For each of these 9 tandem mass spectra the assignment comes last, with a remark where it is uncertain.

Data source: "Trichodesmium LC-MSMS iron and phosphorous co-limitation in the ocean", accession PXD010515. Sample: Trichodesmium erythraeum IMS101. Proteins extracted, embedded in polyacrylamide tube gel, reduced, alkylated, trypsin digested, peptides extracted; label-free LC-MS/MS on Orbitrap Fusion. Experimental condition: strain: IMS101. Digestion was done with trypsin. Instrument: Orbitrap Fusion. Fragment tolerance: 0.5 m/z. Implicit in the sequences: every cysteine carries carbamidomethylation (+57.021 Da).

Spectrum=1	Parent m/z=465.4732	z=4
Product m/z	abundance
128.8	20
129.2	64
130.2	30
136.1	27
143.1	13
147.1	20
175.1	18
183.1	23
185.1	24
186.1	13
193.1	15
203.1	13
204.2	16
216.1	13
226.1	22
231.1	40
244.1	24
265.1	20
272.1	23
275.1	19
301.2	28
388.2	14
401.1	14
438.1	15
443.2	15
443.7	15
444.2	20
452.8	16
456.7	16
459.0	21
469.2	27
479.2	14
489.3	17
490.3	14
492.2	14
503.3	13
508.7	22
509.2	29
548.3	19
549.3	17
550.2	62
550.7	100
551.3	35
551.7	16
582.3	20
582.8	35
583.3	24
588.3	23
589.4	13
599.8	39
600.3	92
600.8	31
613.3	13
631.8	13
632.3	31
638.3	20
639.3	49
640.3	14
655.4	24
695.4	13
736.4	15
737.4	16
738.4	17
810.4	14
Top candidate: DNSGKDWVFDEKHPGK
Probability correct: 90%
Error: -0.5 ppm; Cleavages seen: 7 of 15; Protein: DNA-directed RNA polymerase subunit beta (rpoB, Q110H1); Residues: 914-929
Assigned peaks:
| m/z | ion |
|---|---|
| 147.1 | y_1 |
| 204.2 | y_2 |
| 301.2 | y_3 |
| 438.1 | y_4 |
| 695.4 | y_6 |
| 810.4 | y_7 |
| 479.2 | y_8^2 |
| 582.8 | b_10^2 |
| 129.2 | y_1-18 |
| 548.3 | y_5-18 |
| 600.3 | b_6-17 |

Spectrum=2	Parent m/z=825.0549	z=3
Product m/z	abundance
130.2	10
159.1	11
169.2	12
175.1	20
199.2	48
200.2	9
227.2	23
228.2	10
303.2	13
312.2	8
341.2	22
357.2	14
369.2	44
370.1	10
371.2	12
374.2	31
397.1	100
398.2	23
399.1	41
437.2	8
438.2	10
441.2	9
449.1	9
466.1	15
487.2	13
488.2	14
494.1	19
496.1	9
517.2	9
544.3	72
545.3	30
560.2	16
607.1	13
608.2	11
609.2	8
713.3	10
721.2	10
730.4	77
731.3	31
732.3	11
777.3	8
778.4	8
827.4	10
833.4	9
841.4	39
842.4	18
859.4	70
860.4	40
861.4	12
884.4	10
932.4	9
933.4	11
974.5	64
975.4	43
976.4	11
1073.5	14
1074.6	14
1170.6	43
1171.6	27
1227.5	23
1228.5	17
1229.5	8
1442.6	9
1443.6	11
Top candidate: no confident match

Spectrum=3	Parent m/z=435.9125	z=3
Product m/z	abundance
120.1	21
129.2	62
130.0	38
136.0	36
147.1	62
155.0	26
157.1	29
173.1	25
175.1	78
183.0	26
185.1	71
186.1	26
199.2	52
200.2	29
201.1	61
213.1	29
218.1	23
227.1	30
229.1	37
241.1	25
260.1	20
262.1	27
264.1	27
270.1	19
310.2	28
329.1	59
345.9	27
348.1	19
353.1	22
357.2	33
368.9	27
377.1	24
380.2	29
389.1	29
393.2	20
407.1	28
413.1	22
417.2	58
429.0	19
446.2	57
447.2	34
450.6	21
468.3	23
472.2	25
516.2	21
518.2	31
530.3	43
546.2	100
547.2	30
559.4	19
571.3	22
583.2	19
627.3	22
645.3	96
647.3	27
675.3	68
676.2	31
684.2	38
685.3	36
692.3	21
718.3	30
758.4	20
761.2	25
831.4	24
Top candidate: no reliable match

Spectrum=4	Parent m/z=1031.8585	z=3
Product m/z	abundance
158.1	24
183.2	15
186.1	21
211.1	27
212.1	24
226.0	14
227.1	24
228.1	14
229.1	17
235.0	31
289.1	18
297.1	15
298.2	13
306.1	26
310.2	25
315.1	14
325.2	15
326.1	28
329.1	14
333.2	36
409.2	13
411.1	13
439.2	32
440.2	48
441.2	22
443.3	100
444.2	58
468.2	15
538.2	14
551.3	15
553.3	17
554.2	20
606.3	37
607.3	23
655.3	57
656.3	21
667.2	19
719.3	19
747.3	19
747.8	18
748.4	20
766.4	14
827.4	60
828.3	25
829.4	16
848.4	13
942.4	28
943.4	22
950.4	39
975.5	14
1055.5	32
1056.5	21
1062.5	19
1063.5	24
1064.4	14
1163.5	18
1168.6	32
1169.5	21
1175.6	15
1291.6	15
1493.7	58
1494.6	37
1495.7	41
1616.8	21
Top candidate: unassigned

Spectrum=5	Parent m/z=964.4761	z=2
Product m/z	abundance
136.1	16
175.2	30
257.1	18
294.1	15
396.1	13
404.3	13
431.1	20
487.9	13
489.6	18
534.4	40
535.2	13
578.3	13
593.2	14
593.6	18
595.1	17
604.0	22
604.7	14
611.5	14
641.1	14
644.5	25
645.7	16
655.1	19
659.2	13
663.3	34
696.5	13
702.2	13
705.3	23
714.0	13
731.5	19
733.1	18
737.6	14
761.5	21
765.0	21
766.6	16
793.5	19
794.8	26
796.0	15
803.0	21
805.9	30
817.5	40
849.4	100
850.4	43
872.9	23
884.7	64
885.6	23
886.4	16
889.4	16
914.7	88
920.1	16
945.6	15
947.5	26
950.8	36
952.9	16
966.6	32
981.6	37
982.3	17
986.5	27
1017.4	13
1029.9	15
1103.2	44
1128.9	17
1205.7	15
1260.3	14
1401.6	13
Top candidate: no peptide assigned

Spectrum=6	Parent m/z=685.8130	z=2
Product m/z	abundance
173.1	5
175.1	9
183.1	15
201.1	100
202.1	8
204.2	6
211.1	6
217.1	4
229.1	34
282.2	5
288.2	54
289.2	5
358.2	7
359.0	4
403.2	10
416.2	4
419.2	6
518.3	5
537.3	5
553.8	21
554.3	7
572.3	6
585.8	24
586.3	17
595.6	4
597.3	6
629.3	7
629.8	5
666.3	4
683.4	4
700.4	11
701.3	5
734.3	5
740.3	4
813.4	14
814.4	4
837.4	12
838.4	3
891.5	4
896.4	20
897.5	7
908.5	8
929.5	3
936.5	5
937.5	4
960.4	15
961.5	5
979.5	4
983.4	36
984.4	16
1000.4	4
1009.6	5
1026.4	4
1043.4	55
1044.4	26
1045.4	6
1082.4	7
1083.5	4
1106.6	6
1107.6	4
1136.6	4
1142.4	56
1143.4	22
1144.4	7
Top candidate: unassigned

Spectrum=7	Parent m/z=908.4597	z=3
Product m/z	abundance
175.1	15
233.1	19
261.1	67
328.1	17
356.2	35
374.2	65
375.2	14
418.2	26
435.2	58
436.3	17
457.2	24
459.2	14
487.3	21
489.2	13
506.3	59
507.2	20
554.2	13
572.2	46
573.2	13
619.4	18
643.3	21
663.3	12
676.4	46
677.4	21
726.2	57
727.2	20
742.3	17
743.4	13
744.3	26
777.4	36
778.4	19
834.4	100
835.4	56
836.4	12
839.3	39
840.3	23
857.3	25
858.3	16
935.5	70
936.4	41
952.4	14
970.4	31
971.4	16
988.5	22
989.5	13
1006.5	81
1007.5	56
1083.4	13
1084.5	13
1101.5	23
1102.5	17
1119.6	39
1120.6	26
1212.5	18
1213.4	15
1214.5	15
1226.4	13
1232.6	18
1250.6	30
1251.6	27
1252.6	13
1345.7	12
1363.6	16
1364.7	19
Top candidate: no confident match

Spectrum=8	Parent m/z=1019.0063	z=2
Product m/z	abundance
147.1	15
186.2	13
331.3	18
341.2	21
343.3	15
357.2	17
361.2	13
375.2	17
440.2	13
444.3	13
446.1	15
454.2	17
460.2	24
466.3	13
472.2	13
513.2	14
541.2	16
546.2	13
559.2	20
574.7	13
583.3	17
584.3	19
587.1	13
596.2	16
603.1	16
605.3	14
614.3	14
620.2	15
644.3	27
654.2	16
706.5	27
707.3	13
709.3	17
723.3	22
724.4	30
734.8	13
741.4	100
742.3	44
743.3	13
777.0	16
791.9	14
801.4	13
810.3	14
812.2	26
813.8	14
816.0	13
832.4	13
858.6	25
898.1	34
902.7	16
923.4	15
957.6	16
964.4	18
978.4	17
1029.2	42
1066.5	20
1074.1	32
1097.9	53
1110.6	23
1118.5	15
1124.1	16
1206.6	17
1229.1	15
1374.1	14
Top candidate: YGVQPFNIETFPPATNNK
Probability correct: 50%
Assigned peaks:
| m/z | ion |
|---|---|
| 147.1 | y_1 |
| 375.2 | y_3 |
| 644.3 | y_6 |
| 741.4 | y_7 |
| 1118.5 | y_10 |
| 357.2 | y_3-18 |
| 723.3 | y_7-18 |
| 724.4 | y_7-17 |
| 742.3 | y_7 M+1 |

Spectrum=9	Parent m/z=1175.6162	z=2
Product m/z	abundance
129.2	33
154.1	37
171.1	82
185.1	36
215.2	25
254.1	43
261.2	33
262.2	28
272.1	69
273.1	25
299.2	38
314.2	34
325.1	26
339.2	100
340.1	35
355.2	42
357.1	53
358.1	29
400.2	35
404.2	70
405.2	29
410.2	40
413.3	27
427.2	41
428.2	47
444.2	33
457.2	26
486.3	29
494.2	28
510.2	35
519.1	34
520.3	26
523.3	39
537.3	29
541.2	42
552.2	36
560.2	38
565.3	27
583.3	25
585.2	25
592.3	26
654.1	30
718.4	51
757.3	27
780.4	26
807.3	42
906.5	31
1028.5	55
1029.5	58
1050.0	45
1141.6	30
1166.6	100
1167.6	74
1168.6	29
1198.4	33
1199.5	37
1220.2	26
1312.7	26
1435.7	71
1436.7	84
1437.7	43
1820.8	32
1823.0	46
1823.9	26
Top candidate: unassigned